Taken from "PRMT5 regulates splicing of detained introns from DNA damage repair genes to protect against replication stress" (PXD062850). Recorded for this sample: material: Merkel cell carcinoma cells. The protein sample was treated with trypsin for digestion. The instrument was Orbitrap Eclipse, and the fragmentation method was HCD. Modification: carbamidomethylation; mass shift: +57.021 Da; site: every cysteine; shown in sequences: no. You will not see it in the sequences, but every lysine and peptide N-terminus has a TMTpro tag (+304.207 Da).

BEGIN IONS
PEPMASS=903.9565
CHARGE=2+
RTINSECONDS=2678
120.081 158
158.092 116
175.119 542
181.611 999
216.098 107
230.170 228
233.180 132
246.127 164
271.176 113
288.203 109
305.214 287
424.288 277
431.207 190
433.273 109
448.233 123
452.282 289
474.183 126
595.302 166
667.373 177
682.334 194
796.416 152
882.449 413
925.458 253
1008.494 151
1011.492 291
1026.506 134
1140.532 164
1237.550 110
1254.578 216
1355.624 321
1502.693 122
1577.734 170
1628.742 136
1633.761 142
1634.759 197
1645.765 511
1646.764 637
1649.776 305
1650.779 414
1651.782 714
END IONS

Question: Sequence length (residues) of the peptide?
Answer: Length: 12 residues.

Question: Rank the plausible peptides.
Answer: FTNEETVSFCLR, secure, 99%

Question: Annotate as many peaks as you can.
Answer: 120.081 F immonium, 158.092 y1-NH3, 175.119 y1, 216.098 int. TN, 271.176 y2-NH3, 288.203 y2, 305.214 whole tag, 424.288 a1, 431.207 y3-NH3, 448.233 y3, 452.282 b1, 474.183 int. TNEE, 595.302 y4, 667.373 b3, 682.334 y5, 796.416 b4, 882.449 y7, 925.458 b5, 1008.494 b6-H2O, 1011.492 y8, 1026.506 b6, 1140.532 y9, 1237.550 y10-NH3, 1254.578 y10, 1355.624 y11

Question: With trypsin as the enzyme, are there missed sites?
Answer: No missed cleavages.

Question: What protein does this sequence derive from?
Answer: CYFIP-related Rac1 interactor B (CYRIB, Q9NUQ9), residues 244 to 255.